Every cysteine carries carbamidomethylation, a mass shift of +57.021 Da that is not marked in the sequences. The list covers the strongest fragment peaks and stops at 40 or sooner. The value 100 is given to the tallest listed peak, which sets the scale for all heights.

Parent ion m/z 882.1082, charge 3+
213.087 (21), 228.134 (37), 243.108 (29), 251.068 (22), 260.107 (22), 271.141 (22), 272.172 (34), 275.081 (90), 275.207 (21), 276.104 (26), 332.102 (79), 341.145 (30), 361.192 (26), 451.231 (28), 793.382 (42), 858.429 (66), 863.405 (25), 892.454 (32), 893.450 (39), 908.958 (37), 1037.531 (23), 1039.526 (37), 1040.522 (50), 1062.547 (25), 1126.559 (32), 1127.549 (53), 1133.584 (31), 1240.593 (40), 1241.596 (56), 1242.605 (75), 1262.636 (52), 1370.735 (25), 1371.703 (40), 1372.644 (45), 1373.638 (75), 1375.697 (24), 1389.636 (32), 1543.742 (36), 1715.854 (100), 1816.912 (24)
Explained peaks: 228.13 internal GIG | 271.14 internal GVN | 275.08 b2 | 275.21 y2 | 332.10 b3 | 341.15 internal PDQ | 858.43 y14²⁺ | 908.96 y15²⁺ | 1133.58 y9 | 1240.59 b22-H2O²⁺ | 1262.64 y10 | 1375.70 y11 | 1715.85 y14 | 1816.91 y15
Top candidate: NCGIGVNITPDQIEDCVEELIKK
P(correct): 90%
Other possibilities: none
Precursor mass error: +5.4 ppm; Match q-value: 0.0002; Protein: Probable glutamine--tRNA ligase (PMEA_00017795, A0AAU9X4Y1); Position in protein: 138-160; Measured neutral mass: 2643.303 Da

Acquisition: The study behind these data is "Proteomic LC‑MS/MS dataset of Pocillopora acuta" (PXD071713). The analysed material came from Pocillopora acuta. Sample conditions: material: whole larvae (pool of 10); time: planula larva. Protease used: trypsin. Note that the data were acquired on Q Exactive HF with HCD fragmentation.